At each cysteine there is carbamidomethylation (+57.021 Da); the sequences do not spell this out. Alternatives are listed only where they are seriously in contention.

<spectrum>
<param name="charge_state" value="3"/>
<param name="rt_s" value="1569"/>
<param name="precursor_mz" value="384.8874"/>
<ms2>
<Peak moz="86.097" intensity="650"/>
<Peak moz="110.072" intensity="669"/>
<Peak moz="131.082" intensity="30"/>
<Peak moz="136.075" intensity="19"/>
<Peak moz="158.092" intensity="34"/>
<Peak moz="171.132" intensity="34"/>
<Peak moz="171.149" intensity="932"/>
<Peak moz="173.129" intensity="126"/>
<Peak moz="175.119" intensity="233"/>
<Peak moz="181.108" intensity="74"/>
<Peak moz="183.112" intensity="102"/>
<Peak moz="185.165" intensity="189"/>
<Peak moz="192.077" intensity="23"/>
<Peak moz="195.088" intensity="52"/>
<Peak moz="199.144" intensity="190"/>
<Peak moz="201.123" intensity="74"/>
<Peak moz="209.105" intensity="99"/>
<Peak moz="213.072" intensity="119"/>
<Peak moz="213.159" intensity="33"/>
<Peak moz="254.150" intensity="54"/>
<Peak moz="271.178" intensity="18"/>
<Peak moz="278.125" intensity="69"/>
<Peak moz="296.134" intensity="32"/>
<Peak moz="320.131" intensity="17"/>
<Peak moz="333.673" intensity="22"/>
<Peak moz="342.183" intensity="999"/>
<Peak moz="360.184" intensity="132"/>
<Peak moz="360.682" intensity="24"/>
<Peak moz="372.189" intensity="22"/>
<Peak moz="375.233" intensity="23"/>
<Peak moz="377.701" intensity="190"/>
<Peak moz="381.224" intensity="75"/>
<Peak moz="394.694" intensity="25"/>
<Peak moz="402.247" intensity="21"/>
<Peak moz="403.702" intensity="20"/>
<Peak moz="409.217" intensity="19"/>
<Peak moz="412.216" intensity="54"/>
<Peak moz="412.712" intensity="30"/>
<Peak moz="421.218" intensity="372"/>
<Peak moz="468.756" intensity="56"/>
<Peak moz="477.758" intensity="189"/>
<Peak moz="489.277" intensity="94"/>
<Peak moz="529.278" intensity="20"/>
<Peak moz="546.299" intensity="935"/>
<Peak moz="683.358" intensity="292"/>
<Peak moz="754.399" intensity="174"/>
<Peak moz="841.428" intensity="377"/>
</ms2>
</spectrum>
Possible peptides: {"VVISAHGNSLR": "confident"}
Elemental formula: C49H85N17O15
Calculated monoisotopic mass: 1151.6411 Da
Matched intensity: 92%
Cleavages seen: 8 of 10
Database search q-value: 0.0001
Protein match: Phosphoglycerate mutase (DPMN_164016, A0A9D4ESX3)
Residues: 180-190
Taxon: Dreissena polymorpha
Precursor neutral mass: 1151.640 Da
Peaks accounted for: 86.097 = imm L/I; 110.072 = imm H; 158.092 = y(1)-NH3; 171.149 = a(2); 173.129 = IS-CO internal; 175.119 = y(1); 181.108 = AH-CO internal; 183.112 = IS-H2O internal; 185.165 = VI-CO internal; 195.088 = HG internal; 199.144 = b(2); 201.123 = IS internal; 209.105 = AH internal; 213.159 = VI internal; 271.178 = y(2)-NH3; 278.125 = SAH-H2O internal; 296.134 = SAH internal; 333.673 = y(6)-NH3²⁺; 342.183 = y(6)²⁺; 372.189 = GNSL internal; 375.233 = y(3); 377.701 = y(7)²⁺; 409.217 = ISAH internal; 412.216 = y(8)-H2O²⁺; 421.218 = y(8)²⁺; 468.756 = y(9)-H2O²⁺; 477.758 = y(9)²⁺; 489.277 = y(4); 529.278 = y(5)-NH3; 546.299 = y(5); 683.358 = y(6); 754.399 = y(7); 841.428 = y(8)

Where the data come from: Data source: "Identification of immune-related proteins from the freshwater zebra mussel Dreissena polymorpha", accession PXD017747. Species sampled: Dreissena polymorpha. The digest was prepared with trypsin. Note that the instrument was Q Exactive HF.